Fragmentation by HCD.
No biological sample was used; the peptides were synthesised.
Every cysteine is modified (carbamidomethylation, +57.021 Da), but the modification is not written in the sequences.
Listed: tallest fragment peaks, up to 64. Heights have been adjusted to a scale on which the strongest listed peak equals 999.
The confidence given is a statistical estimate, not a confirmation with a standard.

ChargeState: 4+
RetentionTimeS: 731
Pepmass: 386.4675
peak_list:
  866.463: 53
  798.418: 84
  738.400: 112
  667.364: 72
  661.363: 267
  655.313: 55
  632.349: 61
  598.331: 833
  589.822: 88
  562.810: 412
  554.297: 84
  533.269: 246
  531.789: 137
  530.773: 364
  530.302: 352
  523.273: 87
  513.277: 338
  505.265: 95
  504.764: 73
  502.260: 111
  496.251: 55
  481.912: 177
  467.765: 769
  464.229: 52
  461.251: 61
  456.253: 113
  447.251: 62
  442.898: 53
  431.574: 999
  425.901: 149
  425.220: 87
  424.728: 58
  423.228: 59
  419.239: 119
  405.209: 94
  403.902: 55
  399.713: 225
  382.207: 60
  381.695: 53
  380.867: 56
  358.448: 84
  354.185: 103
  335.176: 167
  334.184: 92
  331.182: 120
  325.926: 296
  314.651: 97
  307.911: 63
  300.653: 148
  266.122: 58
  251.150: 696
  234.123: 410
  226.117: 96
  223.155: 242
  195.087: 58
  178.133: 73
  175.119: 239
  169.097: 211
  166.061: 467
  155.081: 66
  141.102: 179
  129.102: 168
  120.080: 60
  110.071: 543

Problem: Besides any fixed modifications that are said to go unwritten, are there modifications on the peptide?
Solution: No modifications to list.

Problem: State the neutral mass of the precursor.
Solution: 1541.841 Da. Working: subtract the proton mass 1.00728 from the m/z, then multiply by 4.

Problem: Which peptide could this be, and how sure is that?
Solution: IHPAVNLHKQTER
Conf.: 0.99

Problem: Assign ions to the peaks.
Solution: imm. H at 110.071; int. PA-28 at 141.102; int. PA at 169.097; y1 at 175.119; a2 at 223.155; b2 at 251.150; y5^2 at 331.182; parent-17^4 at 382.207; y6^2 at 399.713; y3 at 405.209; b4 at 419.239; y11^3 at 431.574; y7-18^2 at 447.251; y7^2 at 456.253; y8-17^2 at 504.764; y8^2 at 513.277; y4 at 533.269; y9-17^2 at 554.297; y9^2 at 562.810; y10-17^2 at 589.822; y10^2 at 598.331; b6 at 632.349; y5 at 661.363; y6 at 798.418